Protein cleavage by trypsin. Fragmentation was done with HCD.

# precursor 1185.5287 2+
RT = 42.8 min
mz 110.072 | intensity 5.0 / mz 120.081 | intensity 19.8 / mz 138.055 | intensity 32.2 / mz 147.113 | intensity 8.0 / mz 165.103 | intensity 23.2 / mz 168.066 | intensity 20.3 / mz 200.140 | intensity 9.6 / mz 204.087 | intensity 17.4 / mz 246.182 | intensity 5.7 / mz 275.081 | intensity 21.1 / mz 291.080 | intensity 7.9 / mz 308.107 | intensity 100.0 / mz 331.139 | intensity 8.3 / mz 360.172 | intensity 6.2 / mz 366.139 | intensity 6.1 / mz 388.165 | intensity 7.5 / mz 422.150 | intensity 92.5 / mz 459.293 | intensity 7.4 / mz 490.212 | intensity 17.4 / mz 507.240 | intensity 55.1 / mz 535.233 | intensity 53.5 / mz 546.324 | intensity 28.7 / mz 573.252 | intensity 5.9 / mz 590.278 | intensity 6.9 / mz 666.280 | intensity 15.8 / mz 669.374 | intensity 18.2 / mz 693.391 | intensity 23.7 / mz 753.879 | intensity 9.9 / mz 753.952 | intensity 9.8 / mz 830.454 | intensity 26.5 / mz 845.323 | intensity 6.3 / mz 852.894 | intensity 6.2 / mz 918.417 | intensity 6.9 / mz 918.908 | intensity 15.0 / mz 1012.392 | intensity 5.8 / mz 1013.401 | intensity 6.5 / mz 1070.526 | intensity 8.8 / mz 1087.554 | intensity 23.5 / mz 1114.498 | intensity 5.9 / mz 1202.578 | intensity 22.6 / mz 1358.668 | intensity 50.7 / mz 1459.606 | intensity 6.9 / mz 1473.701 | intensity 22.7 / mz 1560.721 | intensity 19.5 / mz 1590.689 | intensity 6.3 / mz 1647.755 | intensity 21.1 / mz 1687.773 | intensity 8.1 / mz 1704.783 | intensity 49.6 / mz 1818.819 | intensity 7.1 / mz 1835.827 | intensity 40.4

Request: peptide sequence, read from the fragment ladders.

The precursor at m/z 1185.5287, charge 2+, has a neutral mass of 2369.043 Da.

Beginning at water plus a proton (19.018), read the y ions from the C-terminus:
y1 147.113: +128.095 = K
y2 246.182: +99.069 = V
y4 459.293: +213.111 = a gap that may be G + R, or N + V (this step gives no order)
y5 546.324: +87.031 = S
y6 693.391: +147.067 = F
y7 830.454: +137.063 = H
y9 1087.554: +257.100 = a gap that may be A + W, or C(+57.02) + P, or E + Q (this step gives no order)
y10 1202.578: +115.024 = D
y 1358.668: +156.090 = a gap that may be R, or G + V (this step gives no order)
y 1473.701: +115.033 = maybe D
y 1560.721: +87.020 = S
y 1647.755: +87.034 = S
y 1704.783: +57.028 = G
y 1835.827: +131.044 = M
Last y ion to MH+: 534.22 = an unassigned stretch

Reading from the N-terminal end, the b series starts at a proton (1.007):
b2 308.107: +307.100 = a gap that may be C(+57.02) + F (this step gives no order)
b3 422.150: +114.043 = N
b4 535.233: +113.083 = L/I
b5 666.280: +131.047 = M
b 1012.392: +346.112 = a gap that may be C(+57.02) + W (this step gives no order)

That gives [307.100 Da]NLMGSS[115.033 Da][156.090 Da]D[257.100 Da]HFS[213.111 Da]VK; these steps do not settle the rest. L is written for L/I.

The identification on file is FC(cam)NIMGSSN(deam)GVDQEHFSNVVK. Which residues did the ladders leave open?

FC(cam) weighs 307.099, for the gap of 307.100.
N(deam) weighs 115.027, for the gap of 115.033.
GV weighs 156.090, for the gap of 156.090.
QE weighs 257.101, for the gap of 257.100.
NV weighs 213.111, for the gap of 213.111.
The peptide's calculated mass is 2369.042 Da.

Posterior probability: 0.99
Explained peaks:
mz,ion
147.113,y1
246.182,y2
459.293,y4
546.324,y5
693.391,y6
830.454,y7
1087.554,y9
1202.578,y10
1358.668,y12
1473.701,y13
1560.721,y14
1647.755,y15
1704.783,y16
852.894,y16^2+
1835.827,y17
918.417,y17^2+
308.107,b2
422.150,b3
535.233,b4
666.280,b5
1012.392,b9
1013.401,b18^2+
1070.526,y9-17
1687.773,y16-17
507.240,a4
275.081,internal C(cam)N
388.165,internal C(cam)NI
110.072,imm H
120.081,imm F